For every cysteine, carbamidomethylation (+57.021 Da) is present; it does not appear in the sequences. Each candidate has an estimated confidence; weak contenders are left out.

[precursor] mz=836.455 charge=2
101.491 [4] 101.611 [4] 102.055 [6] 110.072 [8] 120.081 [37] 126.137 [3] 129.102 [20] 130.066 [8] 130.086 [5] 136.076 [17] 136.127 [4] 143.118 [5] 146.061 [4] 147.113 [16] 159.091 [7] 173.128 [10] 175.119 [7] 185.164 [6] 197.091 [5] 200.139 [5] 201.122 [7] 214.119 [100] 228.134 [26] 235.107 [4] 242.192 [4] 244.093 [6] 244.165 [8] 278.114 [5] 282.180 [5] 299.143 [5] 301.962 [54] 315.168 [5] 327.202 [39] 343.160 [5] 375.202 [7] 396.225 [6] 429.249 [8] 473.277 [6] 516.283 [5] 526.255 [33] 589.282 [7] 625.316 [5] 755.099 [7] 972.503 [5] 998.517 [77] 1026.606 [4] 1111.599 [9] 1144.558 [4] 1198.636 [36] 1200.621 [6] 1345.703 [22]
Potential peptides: {"VNLFSLPYLVYSEK": "99%"}
PTMs: none | Molecular formula: C81H122N16O22 | Bonds covered: 8 of 13 | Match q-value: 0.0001 | Neutral mass: 1670.895 Da
Fragment matches:
Imm-E 102.055
Imm-F 120.081
y1-18 129.102
y1-17 130.086
Imm-Y 136.076
y1 147.113
int. SL-28 173.128
b2-17 197.091
int. NL-28 200.139
int. SL 201.122
b2 214.119
int. NL 228.134
int. FS 235.107
b3 327.202
int. NLF 375.202
int. PYLV 473.277
y4 526.255
y5 625.316
y8 998.517
y9 1111.599
y10 1198.636
y11 1345.703

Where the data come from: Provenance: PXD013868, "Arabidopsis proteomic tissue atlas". The sample was taken from Arabidopsis thaliana. Conditions of this sample: strain: Columbia-0; genotype: wild type. Enzymatic digestion was performed using trypsin. The spectra come from Q Exactive HF, and fragmentation was by HCD.